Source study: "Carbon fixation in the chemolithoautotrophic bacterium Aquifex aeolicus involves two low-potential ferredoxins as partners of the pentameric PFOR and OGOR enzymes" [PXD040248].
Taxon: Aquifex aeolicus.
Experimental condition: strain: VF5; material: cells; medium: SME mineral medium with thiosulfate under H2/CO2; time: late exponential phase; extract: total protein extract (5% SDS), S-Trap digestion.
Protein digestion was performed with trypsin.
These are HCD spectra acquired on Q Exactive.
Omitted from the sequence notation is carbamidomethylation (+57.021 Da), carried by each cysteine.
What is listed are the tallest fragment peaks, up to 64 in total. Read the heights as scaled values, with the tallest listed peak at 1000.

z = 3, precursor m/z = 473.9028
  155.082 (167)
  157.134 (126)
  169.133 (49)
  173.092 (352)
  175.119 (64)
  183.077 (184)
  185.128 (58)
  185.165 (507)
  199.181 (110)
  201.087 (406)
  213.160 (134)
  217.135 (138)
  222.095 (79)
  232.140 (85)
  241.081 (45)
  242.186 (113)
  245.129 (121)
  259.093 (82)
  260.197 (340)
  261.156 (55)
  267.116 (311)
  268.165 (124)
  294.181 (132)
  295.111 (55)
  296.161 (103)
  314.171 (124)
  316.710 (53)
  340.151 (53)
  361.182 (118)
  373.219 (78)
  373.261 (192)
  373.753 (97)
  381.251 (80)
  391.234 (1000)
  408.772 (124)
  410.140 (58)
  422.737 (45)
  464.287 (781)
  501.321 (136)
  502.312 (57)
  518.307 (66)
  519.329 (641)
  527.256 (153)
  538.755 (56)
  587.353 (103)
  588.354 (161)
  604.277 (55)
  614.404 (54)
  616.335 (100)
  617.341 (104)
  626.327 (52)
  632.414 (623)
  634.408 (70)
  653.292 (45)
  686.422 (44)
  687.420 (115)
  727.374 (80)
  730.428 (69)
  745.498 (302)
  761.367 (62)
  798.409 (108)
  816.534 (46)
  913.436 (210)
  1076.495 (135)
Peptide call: VIMYDATVHENK, fairly high
Formula: C62H98N16O20S | Error: +0.1 ppm | Backbone bonds with an ion: 8 of 11 | From protein: Uncharacterized protein aq_2164 (aq_2164, O67915) | Residues: 61-72 | Species: Aquifex aeolicus | Neutral mass: 1418.687 Da | Residues the ladder does not order: V1-I2, H9-E10, N11-K12
Assigned peaks:
  155.082 (167) ?
  157.134 (126) ?
  169.133 (49) ?
  173.092 (352) ?
  175.119 (64) ?
  183.077 (184) ?
  185.128 (58) ?
  185.165 (507) a2
  199.181 (110) ?
  201.087 (406) ?
  213.160 (134) b2
  217.135 (138) ?
  222.095 (79) ?
  232.140 (85) ?
  241.081 (45) ?
  242.186 (113) ?
  245.129 (121) ?
  259.093 (82) ?
  260.197 (340) ?
  261.156 (55) y2
  267.116 (311) ?
  268.165 (124) ?
  294.181 (132) ?
  295.111 (55) ?
  296.161 (103) ?
  314.171 (124) ?
  316.710 (53) ?
  340.151 (53) ?
  361.182 (118) ?
  373.219 (78) ?
  373.261 (192) ?
  373.753 (97) ?
  381.251 (80) ?
  391.234 (1000) ?
  408.772 (124) ?
  410.140 (58) ?
  422.737 (45) ?
  464.287 (781) ?
  501.321 (136) ?
  502.312 (57) ?
  518.307 (66) ?
  519.329 (641) ?
  527.256 (153) y4
  538.755 (56) y9++
  587.353 (103) ?
  588.354 (161) ?
  604.277 (55) y10++
  614.404 (54) ?
  616.335 (100) ?
  617.341 (104) ?
  626.327 (52) y5
  632.414 (623) ?
  634.408 (70) ?
  653.292 (45) ?
  686.422 (44) ?
  687.420 (115) ?
  727.374 (80) y6
  730.428 (69) ?
  745.498 (302) ?
  761.367 (62) ?
  798.409 (108) y7
  816.534 (46) ?
  913.436 (210) y8
  1076.495 (135) y9